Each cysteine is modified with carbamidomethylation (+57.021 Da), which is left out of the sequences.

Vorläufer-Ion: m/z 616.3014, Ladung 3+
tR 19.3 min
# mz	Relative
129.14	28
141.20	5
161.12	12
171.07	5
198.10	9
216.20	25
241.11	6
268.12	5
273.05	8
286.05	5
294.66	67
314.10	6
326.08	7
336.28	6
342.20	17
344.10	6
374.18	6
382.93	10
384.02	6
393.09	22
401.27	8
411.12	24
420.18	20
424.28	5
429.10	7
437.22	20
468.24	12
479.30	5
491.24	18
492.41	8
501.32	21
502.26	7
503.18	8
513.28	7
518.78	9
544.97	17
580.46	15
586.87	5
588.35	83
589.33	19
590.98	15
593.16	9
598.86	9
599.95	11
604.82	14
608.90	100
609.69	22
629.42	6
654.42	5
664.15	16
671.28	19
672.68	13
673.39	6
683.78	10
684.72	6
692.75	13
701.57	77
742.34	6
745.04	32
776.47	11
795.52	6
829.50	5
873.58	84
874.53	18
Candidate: QETSGQGASKPSTPAGTSR, very high
PTMs: none
Formula: C73H123N25O31
Precursor error: +0.4 ppm
Explained intensity: 63%
Cleavages seen: 13 of 18
Protein match: Lipoprotein (KEC54_19145, A0AAX3WDE1)
Residues: 24-42
Protein's organism: Methylorubrum extorquens
Measured neutral mass: 1845.882 Da
Termini: one end was not made by the enzyme
Order not shown by the fragments: Q1-E2, S12-T13, G16-R19
Assigned peaks: 608.90 -> y13^2, 873.58 -> y9, 588.35 -> y6, 701.57 -> y15^2, 294.66 -> y6^2, 745.04 -> y16^2, 501.32 -> y10^2, 420.18 -> y4, 437.22 -> y9^2, 589.33 -> y6 13C, 671.28 -> b7-NH3 or y7-H2O, 491.24 -> y5, 874.53 -> y9 13C, 342.20 -> b3-NH3, 544.97 -> y11^2, 580.46 -> y12^2, 468.24 -> y15^3, 599.95 -> y13-H2O^2, 776.47 -> y8, 492.41 -> y5 13C, 503.18 -> b5, 742.34 -> b8-NH3, 795.52 -> y17^2, 241.11 -> b2-NH3

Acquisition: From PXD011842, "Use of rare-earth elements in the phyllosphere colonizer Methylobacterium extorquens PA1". The specimen is from Methylorubrum extorquens PA1. Sample conditions: strain: PA1; material: bacterial cells; setting: in planta (Arabidopsis thaliana phyllosphere). Peptides were generated by digestion with trypsin. Tandem mass spectra were obtained on Orbitrap Fusion by means of HCD fragmentation. Fragment tolerance: 0.5 m/z.